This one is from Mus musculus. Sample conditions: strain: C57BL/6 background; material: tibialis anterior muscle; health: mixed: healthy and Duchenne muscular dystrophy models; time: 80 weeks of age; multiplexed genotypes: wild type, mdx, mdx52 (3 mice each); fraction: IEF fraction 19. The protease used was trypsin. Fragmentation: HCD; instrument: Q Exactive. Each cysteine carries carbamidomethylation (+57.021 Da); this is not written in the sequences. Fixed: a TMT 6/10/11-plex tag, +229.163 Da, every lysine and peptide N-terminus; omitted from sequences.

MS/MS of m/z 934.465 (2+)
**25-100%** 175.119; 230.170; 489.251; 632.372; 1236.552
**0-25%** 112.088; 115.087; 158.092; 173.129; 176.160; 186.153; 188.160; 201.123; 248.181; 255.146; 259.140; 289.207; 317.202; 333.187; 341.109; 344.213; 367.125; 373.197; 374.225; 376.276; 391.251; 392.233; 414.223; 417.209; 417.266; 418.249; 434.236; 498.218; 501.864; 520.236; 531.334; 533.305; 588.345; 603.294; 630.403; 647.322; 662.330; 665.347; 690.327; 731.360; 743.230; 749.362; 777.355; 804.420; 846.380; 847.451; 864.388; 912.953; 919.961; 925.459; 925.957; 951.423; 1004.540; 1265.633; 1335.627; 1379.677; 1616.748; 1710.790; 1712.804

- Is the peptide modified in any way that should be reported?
  No, none to report.

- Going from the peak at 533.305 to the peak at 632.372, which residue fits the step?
  For a gap of 99.067, the match is valine (V), with residue mass 99.068.

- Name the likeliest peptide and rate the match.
  SGDNSSSSLGDVVTGTR [high, 99%]

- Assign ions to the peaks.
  [(112.088, "imm. R-NH3"), (158.092, "y1-NH3"), (173.129, "int SL-CO"), (175.119, "y1"), (201.123, "int SL"), (230.170, "intact tag"), (259.140, "y2-NH3"), (289.207, "a1"), (317.202, "b1"), (333.187, "y3"), (374.225, "b2"), (417.209, "y4-NH3"), (434.236, "y4"), (489.251, "b3"), (533.305, "y5"), (603.294, "b4"), (632.372, "y6"), (662.330, "a5"), (690.327, "b5"), (749.362, "a6"), (777.355, "b6"), (804.420, "y8"), (846.380, "b7-H2O"), (864.388, "b7"), (925.459, "prec-H2O²⁺"), (925.957, "prec-NH3²⁺"), (951.423, "b8"), (1004.540, "y10"), (1236.552, "b11"), (1265.633, "y13"), (1335.627, "b12"), (1379.677, "y14")]

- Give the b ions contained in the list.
  b1, b2, b3, b4, b5, b6, b7, b8, b11 and b12.